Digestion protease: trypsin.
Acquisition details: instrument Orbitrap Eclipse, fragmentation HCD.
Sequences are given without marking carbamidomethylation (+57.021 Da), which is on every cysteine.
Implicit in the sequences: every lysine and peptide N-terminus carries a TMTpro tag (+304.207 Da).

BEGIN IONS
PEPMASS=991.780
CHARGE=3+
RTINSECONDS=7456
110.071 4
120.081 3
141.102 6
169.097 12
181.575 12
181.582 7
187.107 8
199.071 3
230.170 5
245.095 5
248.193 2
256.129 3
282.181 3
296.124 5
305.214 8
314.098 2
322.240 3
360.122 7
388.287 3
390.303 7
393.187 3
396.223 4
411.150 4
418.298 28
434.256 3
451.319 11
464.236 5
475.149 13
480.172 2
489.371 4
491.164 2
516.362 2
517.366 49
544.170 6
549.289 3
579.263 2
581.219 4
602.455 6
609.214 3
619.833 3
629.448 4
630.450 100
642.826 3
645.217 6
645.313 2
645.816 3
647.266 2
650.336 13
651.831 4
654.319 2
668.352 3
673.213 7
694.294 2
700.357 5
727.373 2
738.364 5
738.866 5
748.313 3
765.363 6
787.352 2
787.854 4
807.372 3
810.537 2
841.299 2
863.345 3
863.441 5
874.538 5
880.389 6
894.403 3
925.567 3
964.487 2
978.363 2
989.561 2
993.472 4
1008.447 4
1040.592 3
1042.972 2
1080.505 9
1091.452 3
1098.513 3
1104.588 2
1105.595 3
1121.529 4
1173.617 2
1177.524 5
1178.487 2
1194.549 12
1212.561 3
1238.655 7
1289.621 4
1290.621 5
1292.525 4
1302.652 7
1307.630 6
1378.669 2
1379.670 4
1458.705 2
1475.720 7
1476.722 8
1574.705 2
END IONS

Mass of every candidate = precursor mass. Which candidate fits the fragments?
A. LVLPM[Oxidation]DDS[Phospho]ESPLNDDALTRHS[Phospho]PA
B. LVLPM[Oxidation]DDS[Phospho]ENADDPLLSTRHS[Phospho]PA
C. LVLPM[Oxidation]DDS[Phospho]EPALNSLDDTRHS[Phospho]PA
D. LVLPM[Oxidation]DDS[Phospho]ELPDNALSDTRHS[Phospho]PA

C, peptide LVLPM[Oxidation]DDS[Phospho]EPALNSLDDTRHS[Phospho]PA. Matching b and y ions: 11 for A, 11 for B, 16 for C and 12 for D.

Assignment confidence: 0.99
Fragment ions: 110.071: imm H; 169.097: y2-H2O; 187.107: y2; 245.095: int. PM[Oxidation]; 256.129: y3-H3PO4; 282.181: int. PAL; 305.214: cleaved tag; 360.122: int. PM[Oxidation]D; 390.303: a1; 393.187: y4-H3PO4; 396.223: int. PALN; 418.298: b1; 475.149: int. PM[Oxidation]DD; 489.371: a2; 491.164: y4; 517.366: b2; 549.289: y5-H3PO4; 602.455: a3; 630.450: b3; 647.266: y5; 650.336: y6-H3PO4; 654.319: y12-H3PO4²⁺; 738.364: y14-H3PO4²⁺; 738.866: y14-H3PO4²⁺+i; 748.313: y6; 765.363: y7-H3PO4; 787.352: y14²⁺; 787.854: y14²⁺+i; 810.537: b5-CH4SO; 863.345: y7; 874.538: b5; 880.389: y8-H3PO4; 925.567: b6-CH4SO; 978.363: y8; 989.561: b6; 993.472: y9-H3PO4; 1040.592: b7-CH4SO; 1080.505: y10-H3PO4; 1091.452: y9; 1104.588: b7; 1105.595: b7+i; 1173.617: b8-H3PO4; 1178.487: y10; 1194.549: y11-H3PO4; 1292.525: y11; 1302.652: b9-H3PO4; 1307.630: y12-H3PO4; 1378.669: y13-H3PO4; 1475.720: y14-H3PO4; 1476.722: y14-H3PO4+i